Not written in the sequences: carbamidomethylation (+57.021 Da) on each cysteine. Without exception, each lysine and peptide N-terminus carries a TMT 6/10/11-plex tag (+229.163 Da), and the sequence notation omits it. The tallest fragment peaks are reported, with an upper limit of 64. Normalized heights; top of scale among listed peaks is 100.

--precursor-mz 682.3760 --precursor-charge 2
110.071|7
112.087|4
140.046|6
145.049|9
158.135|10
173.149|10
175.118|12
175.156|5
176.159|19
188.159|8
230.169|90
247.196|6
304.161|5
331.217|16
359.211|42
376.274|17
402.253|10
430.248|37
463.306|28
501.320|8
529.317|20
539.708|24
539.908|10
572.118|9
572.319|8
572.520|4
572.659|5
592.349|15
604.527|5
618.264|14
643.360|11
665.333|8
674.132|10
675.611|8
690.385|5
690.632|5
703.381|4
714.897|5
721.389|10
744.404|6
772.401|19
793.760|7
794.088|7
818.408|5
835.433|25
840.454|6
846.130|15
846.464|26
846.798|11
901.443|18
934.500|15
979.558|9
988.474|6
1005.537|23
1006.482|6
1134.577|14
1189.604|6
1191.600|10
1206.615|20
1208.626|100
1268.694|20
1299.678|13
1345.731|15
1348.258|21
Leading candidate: EAVNEESK [99%]
Mods: only the fixed ones
Chemical formula: C52[13C]8H100N12[15N]2O21
Calculated monoisotopic mass: 1362.7397 Da
Precursor error: -1.6 ppm
Matched intensity: 45%
Neutral mass: 1362.737 Da
Residues whose order the peaks leave open: none
Fragment annotation: 230.17 is whole tag; 331.22 is a1; 359.21 is b1; 376.27 is y1; 402.25 is a2; 430.25 is b2; 463.31 is y2; 501.32 is a3; 529.32 is b3; 592.35 is y3; 643.36 is b4; 703.38 is y4-H2O; 721.39 is y4; 744.40 is a5; 772.40 is b5; 818.41 is y5-NH3; 835.43 is y5; 901.44 is b6; 934.50 is y6; 988.47 is b7; 1005.54 is y7

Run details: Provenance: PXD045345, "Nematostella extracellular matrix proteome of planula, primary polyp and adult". Sample: Nematostella vectensis. Experimental condition: material: decellularized mesoglea (extracellular matrix). The proteins underwent trypsin digestion. Spectrometer: Q Exactive.